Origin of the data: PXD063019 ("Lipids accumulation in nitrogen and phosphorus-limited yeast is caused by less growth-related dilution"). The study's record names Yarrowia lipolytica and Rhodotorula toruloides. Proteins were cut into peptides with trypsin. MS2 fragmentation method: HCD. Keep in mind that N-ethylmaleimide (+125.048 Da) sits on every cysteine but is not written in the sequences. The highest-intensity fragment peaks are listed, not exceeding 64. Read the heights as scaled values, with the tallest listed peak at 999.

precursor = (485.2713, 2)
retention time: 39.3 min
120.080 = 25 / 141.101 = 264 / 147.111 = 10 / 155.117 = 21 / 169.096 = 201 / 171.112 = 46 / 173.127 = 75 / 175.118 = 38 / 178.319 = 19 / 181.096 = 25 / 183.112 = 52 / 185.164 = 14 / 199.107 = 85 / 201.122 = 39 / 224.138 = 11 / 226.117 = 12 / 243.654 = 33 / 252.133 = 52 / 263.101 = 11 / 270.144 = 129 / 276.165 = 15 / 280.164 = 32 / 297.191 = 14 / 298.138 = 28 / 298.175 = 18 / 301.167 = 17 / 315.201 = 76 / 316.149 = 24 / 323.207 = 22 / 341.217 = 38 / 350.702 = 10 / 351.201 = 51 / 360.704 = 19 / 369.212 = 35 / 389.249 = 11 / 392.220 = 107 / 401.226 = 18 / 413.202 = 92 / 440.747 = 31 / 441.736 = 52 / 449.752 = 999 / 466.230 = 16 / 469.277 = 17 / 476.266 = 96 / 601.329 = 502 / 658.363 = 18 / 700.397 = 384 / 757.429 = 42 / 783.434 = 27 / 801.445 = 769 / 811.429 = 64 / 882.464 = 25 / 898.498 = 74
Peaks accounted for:
141.101  a2
169.096  b2
171.112  internal-PT-CO
173.127  internal-TV-CO
175.118  y1
181.096  internal-PT-H2O
183.112  internal-TV-H2O
199.107  internal-PT
201.122  internal-TV
243.654  y4 2+
252.133  b3-H2O
270.144  b3
276.165  y2
280.164  internal-PTV-H2O
298.138  internal-TVD-H2O
298.175  internal-PTV
301.167  y5 2+
316.149  internal-TVD
341.217  a4
350.702  y6 2+
351.201  b4-H2O
369.212  b4
389.249  y3
392.220  y7-H2O 2+
401.226  y7 2+
413.202  internal-PTVD
440.747  y8-H2O 2+
449.752  y8 2+
466.230  b5-H2O
469.277  y4-NH3
476.266  precursor-H2O 2+
601.329  y5
700.397  y6
783.434  y7-H2O
801.445  y7
898.498  y8
Sequence: APTVDPLTR (0.99)
Molecular formula: C42H72N12O14 | Monoisotopic mass: 968.5291 Da | Precursor mass error: -1.1 ppm | Matched intensity: 91% | Cleavages seen: 8 of 8